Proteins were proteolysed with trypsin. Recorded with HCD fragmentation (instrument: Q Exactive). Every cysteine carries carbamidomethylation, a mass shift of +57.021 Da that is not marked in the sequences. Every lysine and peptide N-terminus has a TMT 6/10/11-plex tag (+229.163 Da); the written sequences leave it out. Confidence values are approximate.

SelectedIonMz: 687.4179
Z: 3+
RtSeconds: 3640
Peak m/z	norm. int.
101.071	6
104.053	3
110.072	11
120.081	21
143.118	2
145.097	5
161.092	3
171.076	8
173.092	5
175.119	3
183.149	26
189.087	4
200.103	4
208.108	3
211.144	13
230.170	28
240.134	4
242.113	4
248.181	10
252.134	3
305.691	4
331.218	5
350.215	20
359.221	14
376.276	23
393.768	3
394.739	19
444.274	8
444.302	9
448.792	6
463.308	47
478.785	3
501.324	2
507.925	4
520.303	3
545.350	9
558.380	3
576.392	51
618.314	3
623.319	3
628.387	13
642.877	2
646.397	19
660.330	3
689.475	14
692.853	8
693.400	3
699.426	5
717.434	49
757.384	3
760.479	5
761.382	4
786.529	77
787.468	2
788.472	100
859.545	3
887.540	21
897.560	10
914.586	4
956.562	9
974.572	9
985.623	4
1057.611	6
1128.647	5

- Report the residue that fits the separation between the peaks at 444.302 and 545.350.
  Taking the difference yields 101.048, in agreement with threonine (T), residue mass 101.048.

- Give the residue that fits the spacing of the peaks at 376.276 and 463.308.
  The residue matching the gap of 87.032 is serine (S), residue mass 87.032.

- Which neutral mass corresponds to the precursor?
  Taking the proton mass 1.00728 off the m/z and then multiplying by 3 gives 2059.232 Da.

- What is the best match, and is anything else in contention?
  TLTTAAVSTAQPILSK (very strong, 99%)

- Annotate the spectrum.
  376.276: y1
463.308: y2
576.392: y3
689.475: y4
786.529: y5
393.768: y5²⁺
914.586: y6
985.623: y7
331.218: b1
444.302: b2
545.350: b3
646.397: b4
717.434: b5
788.472: b6
887.540: b7
974.572: b8
558.380: y3-H2O
897.560: y6-NH3
448.792: y6-H2O²⁺
628.387: b4-H2O
699.426: b5-H2O
956.562: b8-H2O
1057.611: b9-H2O
1128.647: b10-H2O
760.479: a6
859.545: a7
145.097: internal TA-CO
161.092: internal ST-CO
171.076: internal ST-H2O
173.092: internal TA
183.149: internal PI-CO
189.087: internal ST
200.103: internal AQ
211.144: internal PI
101.071: Q immonium
230.170: intact tag

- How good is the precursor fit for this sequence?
  The error is +1.2 ppm relative to the theoretical m/z of 687.4171.

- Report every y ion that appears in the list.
  y1, y2, y3, y4, y5, y6 and y7.

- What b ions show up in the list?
  b1, b2, b3, b4, b5, b6, b7 and b8.

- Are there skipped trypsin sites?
  Count: 0.